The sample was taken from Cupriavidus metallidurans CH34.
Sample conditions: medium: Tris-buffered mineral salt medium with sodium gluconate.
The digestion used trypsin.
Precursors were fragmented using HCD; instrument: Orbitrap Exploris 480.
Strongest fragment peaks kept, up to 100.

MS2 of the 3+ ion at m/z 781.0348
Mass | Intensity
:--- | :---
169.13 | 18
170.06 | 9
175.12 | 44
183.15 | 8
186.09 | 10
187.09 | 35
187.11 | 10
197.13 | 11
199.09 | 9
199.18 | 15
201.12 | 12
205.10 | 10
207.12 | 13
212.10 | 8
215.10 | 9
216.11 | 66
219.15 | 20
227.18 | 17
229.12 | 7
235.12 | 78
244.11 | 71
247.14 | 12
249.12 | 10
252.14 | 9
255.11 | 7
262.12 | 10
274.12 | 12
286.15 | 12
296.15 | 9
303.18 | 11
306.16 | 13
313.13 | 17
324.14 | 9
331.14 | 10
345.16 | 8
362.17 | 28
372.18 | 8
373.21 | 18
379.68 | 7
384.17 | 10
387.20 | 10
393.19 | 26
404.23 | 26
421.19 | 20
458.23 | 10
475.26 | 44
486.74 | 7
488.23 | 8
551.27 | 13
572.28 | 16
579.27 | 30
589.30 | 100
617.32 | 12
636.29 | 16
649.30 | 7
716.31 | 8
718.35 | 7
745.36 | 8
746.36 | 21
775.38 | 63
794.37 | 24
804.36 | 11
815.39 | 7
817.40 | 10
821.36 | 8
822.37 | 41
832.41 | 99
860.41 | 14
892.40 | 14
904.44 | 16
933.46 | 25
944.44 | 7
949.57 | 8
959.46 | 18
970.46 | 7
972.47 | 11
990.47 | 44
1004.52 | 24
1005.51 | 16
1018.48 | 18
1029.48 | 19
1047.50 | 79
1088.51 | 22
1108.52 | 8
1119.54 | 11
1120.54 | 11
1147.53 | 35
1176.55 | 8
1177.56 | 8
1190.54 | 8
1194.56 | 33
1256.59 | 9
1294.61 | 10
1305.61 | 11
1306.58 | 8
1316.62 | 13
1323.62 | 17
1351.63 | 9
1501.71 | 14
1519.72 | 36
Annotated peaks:
m/z 175.12: y1
m/z 303.18: y2
m/z 404.23: y3
m/z 475.26: y4
m/z 589.30: y5
m/z 775.38: y6
m/z 832.41: y7
m/z 933.46: y8
m/z 990.47: y9
m/z 1047.50: y10
m/z 1194.56: y11
m/z 1323.62: y12
m/z 1519.72: y14
m/z 970.46: y17²⁺
m/z 244.11: b2
m/z 331.14: b3
m/z 636.29: b6
m/z 822.37: b7
m/z 1018.48: b9
m/z 1147.53: b10
m/z 1294.61: b11
m/z 1351.63: b12
m/z 286.15: y2-NH3
m/z 387.20: y3-NH3
m/z 458.23: y4-NH3
m/z 572.28: y5-NH3
m/z 379.68: y6-NH3²⁺
m/z 815.39: y7-NH3
m/z 972.47: y9-H2O
m/z 486.74: y9-H2O²⁺
m/z 1029.48: y10-H2O
m/z 1176.55: y11-H2O
m/z 1305.61: y12-H2O
m/z 1306.58: y12-NH3
m/z 1501.71: y14-H2O
m/z 313.13: b3-H2O
m/z 384.17: b4-H2O
m/z 804.36: b7-H2O
m/z 216.11: a2
m/z 794.37: a7
m/z 169.13: int PV-CO
m/z 186.09: int NA
m/z 197.13: int PV
m/z 201.12: int VE-CO
m/z 205.10: int FG
m/z 207.12: int PH-CO
m/z 229.12: int VE
m/z 235.12: int PH
m/z 262.12: int FGG
m/z 274.12: int WS
m/z 324.14: int HW
m/z 421.19: int PHW
m/z 617.32: int PHWPV
m/z 746.36: int PHWPVE
m/z 1177.56: y11-H2O 13C
Best candidate: GWSAPHWPVEFGGTGWNATQR (99%)
Mods: none
Chemical formula: C108H145N31O29
Theoretical neutral mass: 2340.0824 Da
Mass error: +0.1 ppm
Bond coverage: 17 of 20
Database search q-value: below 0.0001
Species: Cupriavidus metallidurans
Precursor neutral mass: 2340.083 Da